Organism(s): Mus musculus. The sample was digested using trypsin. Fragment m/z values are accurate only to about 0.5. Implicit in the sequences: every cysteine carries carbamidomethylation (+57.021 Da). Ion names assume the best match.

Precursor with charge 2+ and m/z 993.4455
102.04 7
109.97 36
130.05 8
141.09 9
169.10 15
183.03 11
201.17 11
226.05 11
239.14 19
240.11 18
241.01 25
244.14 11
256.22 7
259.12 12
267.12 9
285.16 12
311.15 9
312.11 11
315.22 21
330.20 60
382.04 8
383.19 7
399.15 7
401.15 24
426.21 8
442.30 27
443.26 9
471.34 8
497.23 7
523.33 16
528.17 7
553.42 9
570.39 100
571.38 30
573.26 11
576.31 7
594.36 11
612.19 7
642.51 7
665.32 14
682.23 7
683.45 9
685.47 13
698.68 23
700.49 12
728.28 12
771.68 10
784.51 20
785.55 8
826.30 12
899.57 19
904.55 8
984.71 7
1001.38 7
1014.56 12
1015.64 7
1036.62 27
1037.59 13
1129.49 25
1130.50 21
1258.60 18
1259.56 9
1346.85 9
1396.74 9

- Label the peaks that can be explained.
  y3	315.22
y4	471.34
y5	570.39
y6	685.47
y7	784.51
y8	899.57
y9	1014.56
y10	1129.49
y11	1258.60
b3	330.20
b6	728.28
y1-NH3	130.05
y5-NH3	553.42
b2-H2O	183.03
b3-H2O	312.11
b4-H2O	426.21
b5-H2O	573.26
a1	102.04
b2 or y2-NH3	201.17
parent-H2O²⁺	984.71
Imm-H	109.97
y5 13C	571.38
y7 13C	785.55
y9 13C	1015.64
y10 13C	1130.50
y11 13C	1259.56

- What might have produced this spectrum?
  EAENFHEDDDVDVRPAK, very high